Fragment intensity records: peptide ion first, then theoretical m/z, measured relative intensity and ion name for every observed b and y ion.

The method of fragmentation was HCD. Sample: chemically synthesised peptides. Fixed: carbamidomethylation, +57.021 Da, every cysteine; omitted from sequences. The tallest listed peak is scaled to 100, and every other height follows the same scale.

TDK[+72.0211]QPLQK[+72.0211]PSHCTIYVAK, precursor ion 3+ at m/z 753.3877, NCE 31
147.113 27 <y1>
159.113 2 <y3^2>
217.082 10 <b2>
218.150 50 <y2>
317.218 12 <y3>
417.198 65 <b3>
442.230 5 <b7^2>
480.282 5 <y4>
545.257 22 <b4>
593.366 3 <y5>
688.356 1 <y11^2>
782.875 100 <b12^2>
833.399 1 <b13^2>
883.452 9 <b7>
1078.535 3 <y9>
1375.704 1 <y11>
1503.762 2 <y12>

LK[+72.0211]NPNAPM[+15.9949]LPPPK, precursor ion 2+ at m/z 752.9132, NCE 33
147.113 12 <y1>
244.166 13 <y2>
314.207 72 <b2>
341.218 25 <y3>
428.250 41 <b3>
438.271 100 <y4>
539.292 16 <y10^2>
551.355 5 <y5>
710.383 6 <b6>
795.443 34 <y7>
866.480 18 <y8>
980.523 14 <y9>
1077.576 72 <y10>
1191.619 36 <y11>

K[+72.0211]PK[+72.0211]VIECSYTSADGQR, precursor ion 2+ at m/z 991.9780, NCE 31
175.119 21 <y1>
298.176 35 <b2>
360.199 60 <y3>
475.226 4 <y4>
498.292 100 <b3>
546.263 3 <y5>
597.361 32 <b4>
633.295 5 <y6>
693.801 1 <y12^2>
710.445 9 <b5>
734.343 18 <y7>
839.487 8 <b6>
891.920 3 <y15^2>
897.406 10 <y8>
984.438 9 <y9>
1680.779 5 <b14>

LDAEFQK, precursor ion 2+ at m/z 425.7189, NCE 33
147.113 100 <y1>
229.118 49 <b2>
275.171 38 <y2>
300.155 5 <b3>
422.240 62 <y3>
551.282 17 <y4>
622.320 68 <y5>
737.346 84 <y6>